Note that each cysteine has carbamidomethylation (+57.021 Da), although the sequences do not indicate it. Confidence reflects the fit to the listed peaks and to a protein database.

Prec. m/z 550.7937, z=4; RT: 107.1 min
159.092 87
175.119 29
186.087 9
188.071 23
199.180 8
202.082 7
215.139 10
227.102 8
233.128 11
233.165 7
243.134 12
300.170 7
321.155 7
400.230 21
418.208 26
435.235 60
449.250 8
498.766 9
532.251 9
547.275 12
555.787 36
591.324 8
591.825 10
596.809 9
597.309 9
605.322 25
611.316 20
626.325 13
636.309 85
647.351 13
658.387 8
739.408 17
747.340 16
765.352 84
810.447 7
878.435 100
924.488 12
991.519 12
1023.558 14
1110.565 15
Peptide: RKDPELWANVLLESNPYR
Confidence: high, 99%
Modifications: none | Formula: C99H154N28O29 | Monoisotopic mass: 2199.1437 Da | Mass error: +0.9 ppm | Backbone bonds with an ion: 11 of 17 | Protein match: Clathrin heavy chain (cltca, A0A8P4G7Q3) | Residues: 950-967 | Precursor neutral mass: 2199.146 Da | Order not fixed by the main ion series: R1-D3, P4-E5, W7-A8, S14-N15, P16-Y17
Identified fragments:
175.119 y1
435.235 y3
636.309 y5
765.352 y6
878.435 y7
991.519 y8
400.230 b3
626.325 b5
739.408 b6
498.766 b8++
1110.565 b9
555.787 b9++
605.322 b10++
321.155 y2-NH3
418.208 y3-NH3
532.251 y4-NH3
747.340 y6-H2O
547.275 b9-NH3++
596.809 b10-NH3++
186.087 int. AN
202.082 int. SN
215.139 int. EL-CO
227.102 int. PE
243.134 int. EL
300.170 int. LW
159.092 Imm-W
597.309 b10-NH3++ isotope

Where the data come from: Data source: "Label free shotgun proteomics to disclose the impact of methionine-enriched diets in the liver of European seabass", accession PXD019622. The biological source of the sample is Dicentrarchus labrax. Sample conditions: material: liver; time: 85 days of feeding. Protein digestion was performed with trypsin. Measured on Q Exactive.